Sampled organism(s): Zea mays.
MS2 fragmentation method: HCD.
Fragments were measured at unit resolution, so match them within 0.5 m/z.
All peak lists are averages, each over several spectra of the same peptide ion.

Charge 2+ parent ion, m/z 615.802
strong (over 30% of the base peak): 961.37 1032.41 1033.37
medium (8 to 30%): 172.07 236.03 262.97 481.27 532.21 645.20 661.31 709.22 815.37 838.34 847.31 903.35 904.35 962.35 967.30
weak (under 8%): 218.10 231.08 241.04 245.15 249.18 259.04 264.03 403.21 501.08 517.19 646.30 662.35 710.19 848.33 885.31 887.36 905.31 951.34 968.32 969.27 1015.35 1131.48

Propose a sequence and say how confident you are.
VVAGGGEEEEVR, firm, 99%

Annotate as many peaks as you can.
[(403.21, "y3"), (532.21, "y4"), (661.31, "y5"), (847.31, "y7"), (904.35, "y8"), (961.37, "y9"), (481.27, "y9^2+"), (1032.41, "y10"), (517.19, "y10^2+"), (1131.48, "y11"), (887.36, "y8-NH3"), (1015.35, "y10-NH3"), (662.35, "y5 isotope"), (848.33, "y7 isotope"), (905.31, "y8 isotope"), (962.35, "y9 isotope"), (1033.37, "y10 isotope")]

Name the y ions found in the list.
y3, y4, y5, y7, y8, y9, y10 and y11.

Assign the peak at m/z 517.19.
The ion y10^2+ gives the peak at m/z 517.19; it corresponds to the last 10 residues (AGGGEEEEVR), charge 2+.